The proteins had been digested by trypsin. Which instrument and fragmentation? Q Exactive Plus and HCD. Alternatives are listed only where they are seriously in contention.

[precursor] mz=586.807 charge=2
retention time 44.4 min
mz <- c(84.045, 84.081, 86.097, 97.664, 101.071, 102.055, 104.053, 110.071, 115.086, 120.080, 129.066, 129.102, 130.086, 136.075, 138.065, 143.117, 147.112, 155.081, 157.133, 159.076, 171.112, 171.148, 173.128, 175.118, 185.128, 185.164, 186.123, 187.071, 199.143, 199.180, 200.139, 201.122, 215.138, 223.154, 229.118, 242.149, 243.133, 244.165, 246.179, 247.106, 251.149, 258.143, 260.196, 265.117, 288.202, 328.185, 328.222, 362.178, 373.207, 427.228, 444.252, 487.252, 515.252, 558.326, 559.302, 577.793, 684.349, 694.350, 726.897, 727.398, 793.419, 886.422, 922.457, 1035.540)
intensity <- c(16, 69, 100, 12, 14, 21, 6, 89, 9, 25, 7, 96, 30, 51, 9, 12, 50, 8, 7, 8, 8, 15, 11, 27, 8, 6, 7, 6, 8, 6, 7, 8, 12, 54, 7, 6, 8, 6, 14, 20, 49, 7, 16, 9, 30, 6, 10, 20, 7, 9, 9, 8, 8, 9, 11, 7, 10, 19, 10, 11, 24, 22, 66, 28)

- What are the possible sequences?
  #1 HLQ[+0.9840]VSYPTAR (99%)

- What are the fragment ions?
  86.10 [imm. L/I] | 110.07 [imm. H] | 922.46 [y8+] | 223.15 [a2+] | 136.08 [imm. Y] | 251.15 [b2+] | 1035.54 [y9+] | 175.12 [y1+] | 793.42 [y7+] | 362.18 [b3-H2O+] | 694.35 [y6+] | 215.14 [LQ[+0.9840]-CO internal] | 444.25 [y4+] | 427.23 [y4-NH3+] | 201.12 [Q[+0.9840]V-CO internal] | 243.13 [LQ[+0.9840] internal] | 577.79 [parent-H2O++] | 229.12 [Q[+0.9840]V internal]